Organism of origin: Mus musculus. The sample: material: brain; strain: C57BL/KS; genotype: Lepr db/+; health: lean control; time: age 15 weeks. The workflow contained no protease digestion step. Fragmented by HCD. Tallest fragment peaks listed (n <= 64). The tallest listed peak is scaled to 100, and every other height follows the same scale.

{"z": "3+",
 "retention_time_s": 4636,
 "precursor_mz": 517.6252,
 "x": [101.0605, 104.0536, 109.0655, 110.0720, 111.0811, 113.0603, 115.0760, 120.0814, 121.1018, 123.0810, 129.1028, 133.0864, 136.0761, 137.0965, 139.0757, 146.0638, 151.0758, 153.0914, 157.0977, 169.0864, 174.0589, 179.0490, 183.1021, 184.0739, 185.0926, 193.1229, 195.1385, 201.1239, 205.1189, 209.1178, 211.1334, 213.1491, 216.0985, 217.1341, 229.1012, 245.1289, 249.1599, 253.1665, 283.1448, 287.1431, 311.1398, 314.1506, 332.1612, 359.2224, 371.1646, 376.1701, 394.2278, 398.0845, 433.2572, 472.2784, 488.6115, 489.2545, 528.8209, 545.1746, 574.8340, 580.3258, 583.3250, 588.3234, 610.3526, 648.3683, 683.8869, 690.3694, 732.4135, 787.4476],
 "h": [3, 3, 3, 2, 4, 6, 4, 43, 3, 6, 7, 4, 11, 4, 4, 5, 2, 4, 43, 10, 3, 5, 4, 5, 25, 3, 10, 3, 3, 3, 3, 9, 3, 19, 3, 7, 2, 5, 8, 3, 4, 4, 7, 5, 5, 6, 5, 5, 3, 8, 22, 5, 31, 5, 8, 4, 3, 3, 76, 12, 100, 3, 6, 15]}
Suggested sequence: SPFYLRPPSFLRA
Confidence in the match: 99%
Modified residues: none | Error: +8.5 ppm | From protein: Alpha-crystallin B chain (Cryab, P23927) | Position in protein: 45-57 | Protein's organism: Mus musculus | Measured neutral mass: 1549.854 Da
Peak annotations: F immonium (120.0814), Y immonium (136.0761), a2 (157.0977), b2 (185.0926), int. PF-CO (217.1341), int. PF (245.1289), int. FY-CO (283.1448), int. FY (311.1398), b3-H2O (314.1506), b3 (332.1612), y7 2+ (394.2278), int. YLR (433.2572), y8 2+ (472.2784), y12 3+ (488.6115), y9 2+ (528.8209), int. FYLR (580.3258), y10 2+ (610.3526), y11 2+ (683.8869), y12 2+ (732.4135), y7 (787.4476)